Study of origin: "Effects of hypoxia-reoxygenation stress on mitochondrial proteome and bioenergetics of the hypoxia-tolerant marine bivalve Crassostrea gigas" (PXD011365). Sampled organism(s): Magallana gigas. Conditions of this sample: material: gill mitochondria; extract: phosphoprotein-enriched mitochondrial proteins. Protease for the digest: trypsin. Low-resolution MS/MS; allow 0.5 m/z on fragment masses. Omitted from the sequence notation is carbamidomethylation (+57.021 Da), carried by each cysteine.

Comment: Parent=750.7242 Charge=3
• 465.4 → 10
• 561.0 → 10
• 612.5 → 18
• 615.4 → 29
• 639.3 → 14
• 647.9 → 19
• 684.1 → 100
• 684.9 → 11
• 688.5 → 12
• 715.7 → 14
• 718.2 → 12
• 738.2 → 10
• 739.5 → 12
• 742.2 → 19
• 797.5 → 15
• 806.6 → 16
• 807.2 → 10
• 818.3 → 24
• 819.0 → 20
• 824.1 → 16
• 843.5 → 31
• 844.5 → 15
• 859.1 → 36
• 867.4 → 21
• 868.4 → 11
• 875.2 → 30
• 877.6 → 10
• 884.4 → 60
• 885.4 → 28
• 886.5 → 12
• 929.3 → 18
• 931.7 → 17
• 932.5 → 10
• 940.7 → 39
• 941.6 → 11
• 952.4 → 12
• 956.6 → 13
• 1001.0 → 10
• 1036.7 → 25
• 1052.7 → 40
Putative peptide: YVAYCNIPGQGALDIIQNLK
P(correct): 90%
Not ruled out: none found
Mods: only the fixed ones; Elemental formula: C101H160N26O30S; Calculated mass: 2249.1514 Da; Precursor error: -0.3 ppm; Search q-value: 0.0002; Residues the ladder does not order: Y1-Y4, N6-I7, P8-G11, D14-I15, Q17-L19
Assigned peaks:
• 465.4 → 10 [none]
• 561.0 → 10 [none]
• 612.5 → 18 [b11^2+]
• 615.4 → 29 [y5]
• 639.3 → 14 [none]
• 647.9 → 19 [b12^2+]
• 684.1 → 100 [y13^2+]
• 684.9 → 11 [none]
• 688.5 → 12 [none]
• 715.7 → 14 [none]
• 718.2 → 12 [none]
• 738.2 → 10 [none]
• 739.5 → 12 [none]
• 742.2 → 19 [none]
• 797.5 → 15 [y15^2+]
• 806.6 → 16 [none]
• 807.2 → 10 [none]
• 818.3 → 24 [b15^2+]
• 819.0 → 20 [none]
• 824.1 → 16 [none]
• 843.5 → 31 [y7]
• 844.5 → 15 [y7 iso1]
• 859.1 → 36 [none]
• 867.4 → 21 [b7-NH3]
• 868.4 → 11 [b7-NH3 iso1]
• 875.2 → 30 [b16^2+]
• 877.6 → 10 [y16^2+]
• 884.4 → 60 [b7]
• 885.4 → 28 [b7 iso1]
• 886.5 → 12 [none]
• 929.3 → 18 [none]
• 931.7 → 17 [none]
• 932.5 → 10 [none]
• 940.7 → 39 [none]
• 941.6 → 11 [none]
• 952.4 → 12 [none]
• 956.6 → 13 [y8]
• 1001.0 → 10 [none]
• 1036.7 → 25 [none]
• 1052.7 → 40 [b19^2+]